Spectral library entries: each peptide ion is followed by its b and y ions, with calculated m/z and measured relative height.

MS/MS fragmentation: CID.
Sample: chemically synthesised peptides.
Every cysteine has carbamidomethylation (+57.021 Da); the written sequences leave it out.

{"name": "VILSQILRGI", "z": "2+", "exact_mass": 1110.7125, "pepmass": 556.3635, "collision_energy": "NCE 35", "productMz": [1012.65, 980.63, 923.60, 899.57, 786.48, 767.50, 699.45, 654.42, 571.39, 541.33, 506.83, 490.82, 462.31, 458.31, 450.29, 413.28, 393.75, 350.23, 345.22, 326.24, 286.20, 213.16, 189.12], "rel": [1, 20, 75, 64, 42, 34, 15, 25, 24, 10, 2, 37, 100, 34, 27, 11, 1, 2, 53, 11, 1, 21, 16], "label": ["y9", "b9", "b8", "y8", "y7", "b7", "y6", "b6", "y5", "b5", "y9²⁺", "b9²⁺", "b8²⁺", "y4", "y8²⁺", "b4", "y7²⁺", "y6²⁺", "y3", "b3", "y5²⁺", "b2", "y2"]}

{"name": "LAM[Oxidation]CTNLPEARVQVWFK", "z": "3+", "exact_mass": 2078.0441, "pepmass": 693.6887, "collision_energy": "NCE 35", "productMz": [1500.73, 1372.77, 1372.67, 1273.60, 1259.69, 1162.64, 1117.50, 1046.46, 1033.59, 983.49, 966.98, 962.56, 947.97, 917.42, 893.44, 874.45, 820.37, 806.46, 800.40, 794.44, 750.87, 743.91, 707.39, 707.29, 686.89, 686.84, 637.30, 630.35, 593.24, 581.82, 579.33, 517.30, 492.19, 480.26, 403.73, 354.20, 332.16, 294.18, 290.17, 240.63], "rel": [1, 1, 1, 1, 1, 1, 1, 2, 1, 12, 3, 1, 62, 3, 6, 100, 12, 1, 4, 40, 2, 30, 3, 3, 8, 8, 4, 40, 3, 3, 4, 16, 2, 2, 1, 1, 4, 1, 1, 1], "label": ["b13", "y11", "b12", "b11", "y10", "y9", "b10", "b9", "y8", "y16²⁺", "b16²⁺", "y7", "y15²⁺", "b8", "b15²⁺", "y14²⁺", "b7", "y6", "b14²⁺", "y13²⁺", "b13²⁺", "y12²⁺", "y5", "b6", "y11²⁺", "b12²⁺", "b11²⁺", "y10²⁺", "b5", "y9²⁺", "y4", "y8²⁺", "b4", "y3", "y6²⁺", "y5²⁺", "b3", "y2", "y4²⁺", "y3²⁺"]}

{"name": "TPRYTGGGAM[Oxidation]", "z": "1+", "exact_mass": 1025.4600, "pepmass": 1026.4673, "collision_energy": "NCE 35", "productMz": [925.42, 861.42, 828.37, 790.38, 733.36, 676.34, 672.27, 619.32, 518.27, 509.20, 408.15, 355.21], "rel": [12, 45, 100, 4, 4, 1, 2, 3, 3, 1, 1, 3], "label": ["y9", "b9", "y8", "b8", "b7", "b6", "y7", "b5", "b4", "y6", "y5", "b3"]}

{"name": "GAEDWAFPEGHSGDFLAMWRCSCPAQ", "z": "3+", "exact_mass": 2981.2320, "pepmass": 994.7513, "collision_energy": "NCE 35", "productMz": [1918.81, 1787.77, 1716.73, 1641.70, 1603.64, 1526.67, 1463.11, 1456.58, 1383.07, 1379.60, 1363.07, 1341.55, 1266.52, 1211.01, 1197.50, 1195.48, 1064.44, 1060.44, 1054.94, 1052.95, 1003.42, 894.39, 893.38, 878.36, 874.37, 858.87, 849.86, 821.35, 802.33, 777.32, 722.26, 690.30, 671.28, 633.76, 630.25, 599.25, 598.24, 562.23, 559.21, 532.72, 475.20, 439.68, 373.14, 315.17], "rel": [1, 5, 7, 3, 6, 11, 6, 15, 14, 18, 21, 11, 52, 46, 33, 59, 98, 22, 36, 47, 12, 56, 84, 100, 40, 41, 33, 41, 26, 89, 43, 19, 14, 18, 32, 18, 11, 13, 19, 16, 38, 13, 12, 86], "label": ["b18", "b17", "b16", "y13", "b15", "y12", "y25²⁺", "b14", "b24²⁺", "y11", "y23²⁺", "b13", "y10", "b21²⁺", "b11", "y9", "y8", "b10", "y18²⁺", "b19²⁺", "b9", "b17²⁺", "y15²⁺", "y7", "b8", "b16²⁺", "y14²⁺", "y13²⁺", "b15²⁺", "b7", "y6", "y11²⁺", "b13²⁺", "y10²⁺", "b6", "b11²⁺", "y9²⁺", "y5", "b5", "y8²⁺", "y4", "y7²⁺", "b4", "y3"]}

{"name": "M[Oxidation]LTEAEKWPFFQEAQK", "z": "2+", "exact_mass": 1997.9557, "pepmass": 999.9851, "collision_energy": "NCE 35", "productMz": [1852.86, 1738.84, 1724.80, 1653.76, 1637.80, 1524.72, 1508.75, 1437.72, 1396.66, 1308.67, 1249.59, 1180.58, 1102.52, 1005.47, 994.50, 926.93, 926.47, 897.45, 869.93, 862.90, 827.38, 819.40, 819.39, 754.88, 750.38, 719.36, 698.83, 691.30, 654.84, 625.30, 603.31, 562.25, 503.24, 491.22, 475.25, 362.17, 346.21], "rel": [6, 9, 11, 8, 4, 8, 21, 20, 13, 50, 13, 100, 7, 9, 23, 24, 9, 13, 41, 8, 10, 38, 38, 6, 27, 3, 5, 18, 2, 4, 15, 6, 2, 8, 11, 3, 5], "label": ["b15", "y14", "b14", "b13", "y13", "b12", "y12", "y11", "b11", "y10", "b10", "y9", "b9", "b8", "y8", "b15²⁺", "y15²⁺", "y7", "y14²⁺", "b14²⁺", "b13²⁺", "y13²⁺", "b7", "y12²⁺", "y6", "y11²⁺", "b11²⁺", "b6", "y10²⁺", "b10²⁺", "y5", "b5", "b8²⁺", "b4", "y4", "b3", "y3"]}

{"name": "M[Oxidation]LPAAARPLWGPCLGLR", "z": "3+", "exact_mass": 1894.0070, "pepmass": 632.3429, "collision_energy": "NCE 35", "productMz": [1180.63, 1168.63, 1123.61, 958.49, 937.53, 874.49, 824.44, 817.95, 775.90, 772.41, 769.42, 733.91, 727.39, 719.36, 715.39, 698.39, 662.87, 639.34, 618.34, 590.82, 584.82, 571.29, 562.31, 500.25, 479.75, 469.27, 458.31, 429.22, 386.71, 364.20, 358.20, 358.18, 345.22, 288.20, 261.13], "rel": [1, 1, 1, 1, 1, 1, 1, 100, 1, 1, 1, 2, 1, 1, 1, 2, 1, 1, 1, 1, 1, 1, 1, 1, 1, 1, 1, 1, 1, 1, 1, 1, 1, 1, 6], "label": ["b11", "y10", "b10", "y8", "b9", "y16²⁺", "b8", "y15²⁺", "b14²⁺", "y7", "y14²⁺", "y13²⁺", "b7", "b13²⁺", "y6", "y12²⁺", "y11²⁺", "b12²⁺", "y5", "b11²⁺", "y10²⁺", "b6", "b10²⁺", "b5", "y8²⁺", "b9²⁺", "y4", "b4", "y7²⁺", "b7²⁺", "y6²⁺", "b3", "y3", "y2", "b2"]}

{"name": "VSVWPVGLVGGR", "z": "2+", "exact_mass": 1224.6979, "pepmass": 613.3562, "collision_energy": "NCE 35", "productMz": [1126.64, 1051.59, 1039.60, 994.57, 940.54, 937.55, 838.48, 754.46, 725.40, 668.38, 657.40, 569.31, 563.82, 558.34, 520.31, 501.31, 472.26, 470.77, 388.23, 377.73, 329.21, 289.16, 286.18, 279.67, 232.14, 187.11, 175.12], "rel": [1, 1, 3, 2, 20, 3, 3, 100, 1, 3, 4, 2, 2, 8, 10, 1, 28, 28, 5, 4, 1, 3, 10, 1, 1, 1, 1], "label": ["y11", "b11", "y10", "b10", "y9", "b9", "b8", "y8", "b7", "b6", "y7", "b5", "y11²⁺", "y6", "y10²⁺", "y5", "b4", "y9²⁺", "y4", "y8²⁺", "y7²⁺", "y3", "b3", "y6²⁺", "y2", "b2", "y1"]}

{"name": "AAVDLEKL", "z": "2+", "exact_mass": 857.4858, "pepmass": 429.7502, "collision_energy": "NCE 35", "productMz": [787.46, 727.40, 716.42, 617.35, 599.30, 502.32, 470.26, 394.23, 389.24, 364.20, 358.71, 357.18, 260.20, 251.67, 242.15, 143.08, 132.10], "rel": [4, 54, 100, 74, 29, 18, 14, 3, 17, 18, 50, 12, 15, 1, 21, 22, 11], "label": ["y7", "b7", "y6", "y5", "b6", "y4", "b5", "y7²⁺", "y3", "b7²⁺", "y6²⁺", "b4", "y2", "y4²⁺", "b3", "b2", "y1"]}

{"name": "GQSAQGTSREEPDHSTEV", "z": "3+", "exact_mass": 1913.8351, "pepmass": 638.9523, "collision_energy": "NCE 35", "productMz": [1443.63, 1343.58, 1285.57, 1131.50, 1042.43, 1002.46, 929.41, 913.39, 899.39, 873.42, 865.38, 834.86, 821.87, 786.35, 784.35, 784.34, 740.82, 722.32, 717.32, 693.81, 687.29, 672.29, 630.28, 614.78, 599.77, 572.27, 566.25, 529.24, 501.73, 472.22, 457.20, 437.21, 435.21, 392.68, 348.18, 344.16, 344.15, 286.64, 273.12, 247.13, 186.09], "rel": [1, 1, 1, 1, 1, 1, 1, 1, 46, 1, 100, 9, 48, 22, 14, 14, 1, 24, 1, 2, 1, 1, 14, 3, 17, 2, 14, 1, 2, 2, 1, 2, 1, 2, 1, 1, 1, 1, 2, 1, 2], "label": ["y13", "b13", "y11", "b11", "y9", "b10", "y17²⁺", "y8", "b17²⁺", "b9", "y16²⁺", "b16²⁺", "y15²⁺", "y14²⁺", "y7", "b15²⁺", "b14²⁺", "y13²⁺", "b8", "y12²⁺", "y6", "b13²⁺", "b7", "b12²⁺", "y10²⁺", "y5", "b11²⁺", "b6", "b10²⁺", "b5", "y8²⁺", "b9²⁺", "y4", "y7²⁺", "y3", "b4", "y6²⁺", "y5²⁺", "b3", "y2", "b2"]}

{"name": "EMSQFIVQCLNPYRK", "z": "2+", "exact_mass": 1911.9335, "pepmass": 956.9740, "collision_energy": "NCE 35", "productMz": [1766.84, 1652.86, 1610.73, 1565.83, 1447.67, 1437.77, 1350.62, 1290.70, 1236.58, 1177.61, 1123.49, 1078.55, 963.46, 950.49, 892.45, 883.92, 835.40, 826.93, 790.46, 783.42, 736.33, 719.39, 677.37, 623.25, 589.31, 563.33, 476.18, 475.75, 466.28, 348.12, 303.21], "rel": [4, 3, 4, 2, 1, 21, 15, 44, 7, 100, 9, 89, 5, 53, 39, 11, 15, 69, 19, 14, 17, 24, 51, 10, 4, 78, 6, 1, 3, 3, 3], "label": ["b14", "y13", "b13", "y12", "b12", "y11", "b11", "y10", "b10", "y9", "b9", "y8", "b8", "y7", "y14²⁺", "b14²⁺", "b7", "y13²⁺", "y6", "y12²⁺", "b6", "y11²⁺", "y5", "b5", "y9²⁺", "y4", "b4", "y7²⁺", "y3", "b3", "y2"]}

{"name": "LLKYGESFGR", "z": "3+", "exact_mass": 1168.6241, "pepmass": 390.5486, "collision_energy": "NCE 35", "productMz": [815.37, 791.43, 704.40, 652.30, 595.28, 575.36, 528.78, 518.33, 498.26, 472.24, 469.75, 466.24, 408.19, 379.21, 355.27, 352.70, 298.15, 288.18, 259.67, 233.62, 232.14, 227.18, 190.11, 178.14, 175.12], "rel": [3, 1, 3, 1, 1, 1, 66, 1, 1, 100, 1, 10, 2, 9, 1, 6, 1, 1, 1, 4, 7, 10, 1, 1, 1], "label": ["y7", "b7", "b6", "y6", "y5", "b5", "y9²⁺", "b4", "b9²⁺", "y8²⁺", "b8²⁺", "y4", "y7²⁺", "y3", "b3", "b6²⁺", "y5²⁺", "b5²⁺", "b4²⁺", "y4²⁺", "y2", "b2", "y3²⁺", "b3²⁺", "y1"]}

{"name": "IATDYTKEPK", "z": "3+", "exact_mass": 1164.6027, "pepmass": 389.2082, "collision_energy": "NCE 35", "productMz": [922.45, 793.41, 765.41, 665.31, 602.35, 564.27, 526.77, 510.26, 501.30, 491.25, 461.73, 440.72, 401.20, 397.21, 383.21, 373.21, 286.18, 251.16, 244.17, 187.11, 185.13, 147.11, 122.59], "rel": [1, 1, 1, 2, 1, 1, 46, 8, 5, 77, 12, 4, 4, 2, 100, 11, 3, 4, 14, 2, 15, 6, 1], "label": ["b8", "b7", "y6", "b6", "y5", "b5", "y9²⁺", "b9²⁺", "y4", "y8²⁺", "b8²⁺", "y7²⁺", "b4", "b7²⁺", "y6²⁺", "y3", "b3", "y4²⁺", "y2", "y3²⁺", "b2", "y1", "y2²⁺"]}

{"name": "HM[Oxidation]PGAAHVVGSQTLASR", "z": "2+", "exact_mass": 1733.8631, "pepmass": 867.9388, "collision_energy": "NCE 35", "productMz": [1560.76, 1473.73, 1450.78, 1402.69, 1353.72, 1296.70, 1289.61, 1225.66, 1188.56, 1154.63, 1060.50, 1017.57, 973.47, 918.50, 916.45, 819.43, 817.38, 799.41, 762.41, 737.37, 725.89, 718.31, 701.85, 677.37, 675.38, 645.31, 613.34, 594.78, 581.25, 577.82, 547.32, 510.21, 509.29, 487.24, 446.27, 439.18, 410.22, 409.19, 382.15, 333.19, 285.10, 262.15], "rel": [2, 2, 100, 1, 3, 2, 1, 10, 2, 14, 1, 10, 1, 19, 5, 20, 8, 39, 3, 3, 70, 4, 2, 5, 1, 1, 1, 1, 4, 3, 3, 1, 1, 2, 2, 1, 1, 1, 1, 2, 15, 1], "label": ["b16", "b15", "y15", "b14", "y14", "y13", "b13", "y12", "b12", "y11", "b11", "y10", "b10", "y9", "b9", "y8", "b8", "y16²⁺", "y7", "b15²⁺", "y15²⁺", "b7", "b14²⁺", "y14²⁺", "y6", "b13²⁺", "y12²⁺", "b12²⁺", "b6", "y11²⁺", "y5", "b5", "y10²⁺", "b10²⁺", "y4", "b4", "y8²⁺", "b8²⁺", "b3", "y3", "b2", "y2"]}